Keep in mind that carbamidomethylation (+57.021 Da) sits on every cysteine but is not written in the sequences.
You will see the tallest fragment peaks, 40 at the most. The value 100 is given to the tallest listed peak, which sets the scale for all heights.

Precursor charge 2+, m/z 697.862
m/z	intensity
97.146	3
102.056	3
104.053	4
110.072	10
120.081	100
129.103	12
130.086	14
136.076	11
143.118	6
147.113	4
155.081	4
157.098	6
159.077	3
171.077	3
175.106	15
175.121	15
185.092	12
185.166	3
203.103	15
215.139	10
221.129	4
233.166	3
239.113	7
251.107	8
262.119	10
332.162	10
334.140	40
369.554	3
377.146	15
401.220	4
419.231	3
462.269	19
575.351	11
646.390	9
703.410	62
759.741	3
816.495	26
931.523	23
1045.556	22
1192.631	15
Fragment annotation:
175.121: y1
462.269: y4
575.351: y5
646.390: y6
703.410: y7
816.495: y8
931.523: y9
1045.556: y10
1192.631: y11
203.103: b2
185.092: b2-H2O
332.162: b3-H2O
175.106: a2
215.139: IT internal
262.119: FN internal
377.146: FND internal
120.081: Imm-F
Putative IDs:
1. TTFNDLGAITSVR (90%)
Monoisotopic mass: 1393.7201 Da; Explained intensity: 71%; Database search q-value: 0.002; From protein: Transcriptional regulator, GntR family (Pden_0708, A1AZX6); Taxon: Paracoccus denitrificans; Precursor neutral mass: 1393.709 Da; Order not fixed by the main ion series: T10-V12

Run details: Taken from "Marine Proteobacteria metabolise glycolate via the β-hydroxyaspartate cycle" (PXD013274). The sample was sourced from Paracoccus denitrificans PD1222. Conditions of this sample: strain: PD1222; material: cells; time: mid-exponential phase; extract: SDS lysate, tryptic peptides (SP3). Digested with trypsin. Which instrument? Q Exactive.